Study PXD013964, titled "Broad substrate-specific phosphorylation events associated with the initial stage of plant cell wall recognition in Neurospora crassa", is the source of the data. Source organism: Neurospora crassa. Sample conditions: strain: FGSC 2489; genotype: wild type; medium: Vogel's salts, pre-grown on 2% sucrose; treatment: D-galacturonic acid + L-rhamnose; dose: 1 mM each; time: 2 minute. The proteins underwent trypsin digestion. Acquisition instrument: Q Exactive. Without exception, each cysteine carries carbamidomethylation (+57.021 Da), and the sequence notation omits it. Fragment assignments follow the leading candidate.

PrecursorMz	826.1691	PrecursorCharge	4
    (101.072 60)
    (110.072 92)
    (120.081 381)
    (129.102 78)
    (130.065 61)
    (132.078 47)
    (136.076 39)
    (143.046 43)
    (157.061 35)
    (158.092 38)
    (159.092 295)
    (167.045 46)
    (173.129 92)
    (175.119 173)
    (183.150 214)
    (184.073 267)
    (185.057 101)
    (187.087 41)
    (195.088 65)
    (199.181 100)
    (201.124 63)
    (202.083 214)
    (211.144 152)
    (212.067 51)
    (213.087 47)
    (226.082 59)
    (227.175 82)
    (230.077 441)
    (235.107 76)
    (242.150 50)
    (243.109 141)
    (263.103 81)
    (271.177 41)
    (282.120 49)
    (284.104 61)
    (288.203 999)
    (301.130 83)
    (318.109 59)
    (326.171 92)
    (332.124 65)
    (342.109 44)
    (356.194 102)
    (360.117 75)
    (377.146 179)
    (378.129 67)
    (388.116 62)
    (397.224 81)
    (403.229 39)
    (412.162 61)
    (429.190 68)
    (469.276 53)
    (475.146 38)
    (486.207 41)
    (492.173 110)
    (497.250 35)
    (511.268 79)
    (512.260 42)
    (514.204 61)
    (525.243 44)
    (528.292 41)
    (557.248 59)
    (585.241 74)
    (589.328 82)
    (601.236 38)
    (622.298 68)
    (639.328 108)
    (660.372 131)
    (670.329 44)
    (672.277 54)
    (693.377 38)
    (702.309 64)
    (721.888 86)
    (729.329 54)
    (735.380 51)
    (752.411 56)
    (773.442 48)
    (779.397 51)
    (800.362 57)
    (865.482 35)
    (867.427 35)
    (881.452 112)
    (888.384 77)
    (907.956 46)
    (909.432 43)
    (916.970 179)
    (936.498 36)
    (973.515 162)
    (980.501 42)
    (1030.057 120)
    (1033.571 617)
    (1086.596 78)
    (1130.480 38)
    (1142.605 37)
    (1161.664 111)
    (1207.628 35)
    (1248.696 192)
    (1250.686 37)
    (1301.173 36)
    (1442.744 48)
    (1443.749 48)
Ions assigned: 175.119 y1; 288.203 y2; 403.229 y3; 589.328 y5; 660.372 y6; 773.442 y7; 936.498 y8; 1033.571 y9; 1161.664 y10; 1248.696 y11; 693.377 y12++; 721.888 y13++; 779.397 y14++; 881.452 y16++; 916.970 y17++; 973.515 y18++; 1030.057 y19++; 1086.596 y20++; 1207.628 y22++; 230.077 b2; 377.146 b3; 492.173 b4; 702.309 b6; 888.384 b7; 1130.480 b9; 158.092 y1-NH3; 271.177 y2-NH3; 907.956 y17-H2O++; 212.067 b2-H2O; 360.117 b3-NH3; 475.146 b4-NH3; 202.083 a2; 183.150 internal PL-CO; 195.088 internal GH; 199.181 internal LL-CO; 211.144 internal PL; 213.087 internal DP; 227.175 internal LL; 235.107 internal DF-CO; 242.150 internal QL; 243.109 internal NQ; 263.103 internal DF; 282.120 internal GHS; 301.130 internal WN; 326.171 internal DPL; 356.194 internal NQL; 378.129 internal DFD; 397.224 internal PLW; 429.190 internal WNQ; 469.276 internal NQLL; 511.268 internal PLWN; 639.328 internal PLWNQ; 752.411 internal PLWNQL; 101.072 Q immonium; 110.072 H immonium; 120.081 F immonium; 136.076 Y immonium; 159.092 W immonium
Peptide: NDFDPLWNQLLIAGFDGHSKPYLASVDLR (99%)
Calculated monoisotopic mass: 3300.6568 Da | Precursor mass error: -2.9 ppm | Intensity explained: 75% | Cleavages seen: 23 of 28 | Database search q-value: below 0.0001 | Protein: Proteasome subunit beta (pcb-7, Q7S0B8) | Species: Neurospora crassa | Precursor neutral mass: 3300.647 Da